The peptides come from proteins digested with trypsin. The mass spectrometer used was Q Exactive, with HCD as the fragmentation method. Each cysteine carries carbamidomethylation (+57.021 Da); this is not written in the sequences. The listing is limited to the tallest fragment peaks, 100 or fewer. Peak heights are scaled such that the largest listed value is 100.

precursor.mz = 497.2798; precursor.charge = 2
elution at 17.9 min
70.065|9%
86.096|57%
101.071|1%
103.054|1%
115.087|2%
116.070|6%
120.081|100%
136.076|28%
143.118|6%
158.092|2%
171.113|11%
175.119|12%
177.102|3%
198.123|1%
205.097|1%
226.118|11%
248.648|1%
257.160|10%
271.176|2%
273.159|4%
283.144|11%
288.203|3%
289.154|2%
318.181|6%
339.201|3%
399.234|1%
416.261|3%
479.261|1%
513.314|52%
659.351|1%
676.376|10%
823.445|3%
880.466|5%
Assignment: LGFYPQIR
Probability correct: 99%
Alternative assignments: -
Mods: none | Error: +0.7 ppm | Explained intensity: 93% | Bond coverage: 7 of 7 | Measured neutral mass: 992.545 Da | Residues the ladder does not order: none
Peak identities: imm. P (70.07), imm. L/I (86.10), imm. Q (101.07), imm. F (120.08), imm. Y (136.08), a2 (143.12), y1-17 (158.09), b2 (171.11), y1 (175.12), int. GF-28 (177.10), int. PQ-28 (198.12), int. GF (205.10), int. PQ (226.12), y4-17^2+ (248.65), y4^2+ (257.16), y2-17 (271.18), y2 (288.20), b3 (318.18), int. PQI (339.20), y3-17 (399.23), y3 (416.26), y4 (513.31), y5-17 (659.35), y5 (676.38), y6 (823.45), y7 (880.47)